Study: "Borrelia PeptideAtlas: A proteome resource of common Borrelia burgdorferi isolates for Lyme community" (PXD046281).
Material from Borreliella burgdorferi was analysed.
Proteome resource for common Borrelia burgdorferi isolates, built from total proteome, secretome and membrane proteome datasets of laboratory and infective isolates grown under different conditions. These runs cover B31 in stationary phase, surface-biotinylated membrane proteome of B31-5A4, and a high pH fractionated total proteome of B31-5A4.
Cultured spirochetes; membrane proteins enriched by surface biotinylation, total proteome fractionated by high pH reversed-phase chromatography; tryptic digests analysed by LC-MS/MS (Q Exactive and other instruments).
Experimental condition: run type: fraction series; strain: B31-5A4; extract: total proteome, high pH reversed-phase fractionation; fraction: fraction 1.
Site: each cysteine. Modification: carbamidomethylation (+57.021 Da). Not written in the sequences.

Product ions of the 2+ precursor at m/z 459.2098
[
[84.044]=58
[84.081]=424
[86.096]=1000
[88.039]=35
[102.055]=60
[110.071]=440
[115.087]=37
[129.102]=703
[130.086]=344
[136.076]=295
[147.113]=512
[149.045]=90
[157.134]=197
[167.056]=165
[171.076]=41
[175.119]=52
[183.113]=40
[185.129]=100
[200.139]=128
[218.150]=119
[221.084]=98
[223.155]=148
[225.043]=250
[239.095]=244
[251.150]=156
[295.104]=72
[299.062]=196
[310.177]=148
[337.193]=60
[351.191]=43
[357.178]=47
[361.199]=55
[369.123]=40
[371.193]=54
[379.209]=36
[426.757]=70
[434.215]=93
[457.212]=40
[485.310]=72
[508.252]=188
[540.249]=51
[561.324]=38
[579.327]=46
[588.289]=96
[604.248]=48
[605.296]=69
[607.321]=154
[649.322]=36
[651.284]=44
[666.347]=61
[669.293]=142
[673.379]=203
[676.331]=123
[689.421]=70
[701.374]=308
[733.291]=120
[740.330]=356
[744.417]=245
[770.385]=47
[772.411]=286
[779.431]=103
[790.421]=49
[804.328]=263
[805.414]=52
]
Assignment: IAEM[+15.9949]M[+15.9949]YK
Chance of being right: 99%
Runners-up: nothing close
PTMs: oxidation on M4 and oxidation on M5
Elemental formula: C39H64N8O13S2
Calculated mass: 916.4034 Da
Mass error: +1.8 ppm
Matched intensity: 49%
Bond coverage: 6 of 6
Residues the ladder does not order: none
Annotation: immonium L/I at 86.096, y1-H2O at 129.102, y1 at 147.113, immonium K-NH3 at 84.081, y6-CH4SO at 740.330, y1-NH3 at 130.086, immonium Y at 136.076, y6 at 804.328, a2 at 157.134, y2 at 310.177, y5-CH4SO at 669.293, y5 at 733.291, b2 at 185.129, immonium E at 102.055, immonium E-H2O at 84.044, y4-CH4SO at 540.249, y4 at 604.248, y3 at 457.212